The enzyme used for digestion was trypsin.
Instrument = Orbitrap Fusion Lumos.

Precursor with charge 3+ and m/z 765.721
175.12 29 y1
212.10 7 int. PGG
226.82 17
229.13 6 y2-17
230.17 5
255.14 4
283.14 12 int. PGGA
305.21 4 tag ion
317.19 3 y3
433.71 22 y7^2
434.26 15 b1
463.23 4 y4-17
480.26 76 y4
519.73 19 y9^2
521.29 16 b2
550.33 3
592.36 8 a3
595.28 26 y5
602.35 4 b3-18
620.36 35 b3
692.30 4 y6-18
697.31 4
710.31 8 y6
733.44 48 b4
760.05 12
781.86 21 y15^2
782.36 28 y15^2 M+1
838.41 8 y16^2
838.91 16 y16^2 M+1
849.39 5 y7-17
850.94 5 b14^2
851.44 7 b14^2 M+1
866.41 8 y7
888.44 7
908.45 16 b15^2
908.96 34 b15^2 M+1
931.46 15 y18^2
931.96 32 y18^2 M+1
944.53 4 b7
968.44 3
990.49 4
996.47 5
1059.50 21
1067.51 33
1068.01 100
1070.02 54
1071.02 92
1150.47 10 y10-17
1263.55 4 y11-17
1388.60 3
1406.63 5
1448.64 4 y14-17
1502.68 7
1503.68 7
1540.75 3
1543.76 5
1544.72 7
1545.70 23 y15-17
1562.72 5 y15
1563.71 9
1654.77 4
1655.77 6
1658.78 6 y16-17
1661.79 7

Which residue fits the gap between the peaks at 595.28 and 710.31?
Measured gap 115.03 versus residue mass 115.03: a match to aspartate (D).

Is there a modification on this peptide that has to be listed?
Yes (a TMTpro tag on the N-terminus).

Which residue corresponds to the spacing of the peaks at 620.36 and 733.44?
Here the gap is 113.08, a match for leucine or isoleucine (L/I) with its residue mass of 113.08.

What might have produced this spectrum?
[TMTpro]-ESVLPGGAIEGDRDDYAAR 0.99

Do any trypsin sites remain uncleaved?
No cut occurred after R13, so the count is 1.

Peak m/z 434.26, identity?
The ion at m/z 434.26 is b1, corresponding to the first residue (E), charge 1+.